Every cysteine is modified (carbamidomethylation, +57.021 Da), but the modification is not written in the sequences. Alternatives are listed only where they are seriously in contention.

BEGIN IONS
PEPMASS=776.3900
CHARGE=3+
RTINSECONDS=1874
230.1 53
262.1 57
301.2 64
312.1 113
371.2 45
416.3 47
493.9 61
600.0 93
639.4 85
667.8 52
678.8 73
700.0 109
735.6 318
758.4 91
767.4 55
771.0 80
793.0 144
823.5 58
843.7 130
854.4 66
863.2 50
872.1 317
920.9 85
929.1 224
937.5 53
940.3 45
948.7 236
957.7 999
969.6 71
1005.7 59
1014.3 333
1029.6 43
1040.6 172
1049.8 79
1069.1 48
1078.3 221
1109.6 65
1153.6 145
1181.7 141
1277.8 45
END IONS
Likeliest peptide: TAGALGNGTDASLPDEAVRDGLAR
Posterior probability: 0.99
Mods: none; Monoisotopic mass: 2326.1513 Da; Matched intensity: 73%; Cleavages seen: 13 of 23; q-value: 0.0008
Identified fragments: 230.1 -> b3 | 301.2 -> b4 | 416.3 -> y4 | 493.9 -> y9²⁺ | 600.0 -> y11²⁺ | 700.0 -> y13²⁺ | 735.6 -> y14²⁺ | 793.0 -> y15²⁺ | 843.7 -> y16²⁺ | 872.1 -> y17²⁺ | 929.1 -> y18²⁺ | 948.7 -> y19-H2O²⁺ | 957.7 -> y19²⁺ | 969.6 -> y9-NH3 | 1014.3 -> y20²⁺ | 1040.6 -> y21-H2O²⁺ | 1049.8 -> y21²⁺ | 1078.3 -> y22²⁺ | 1181.7 -> y11-NH3

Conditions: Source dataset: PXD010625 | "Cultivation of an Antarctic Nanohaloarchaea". The sample: run type: fraction series; organism: Candidatus Nanohaloarchaeum antarcticus with Halorubrum lacusprofundi (enrichment co-culture); material: cells (whole cell protein extract); extract: SDS-PAGE gel slice, in-gel trypsin digest; fraction: gel slice 175-315 kDa. enzyme=trypsin. The measurements were made on Orbitrap Fusion Lumos. The fragment scans are low resolution (about ±0.5 m/z).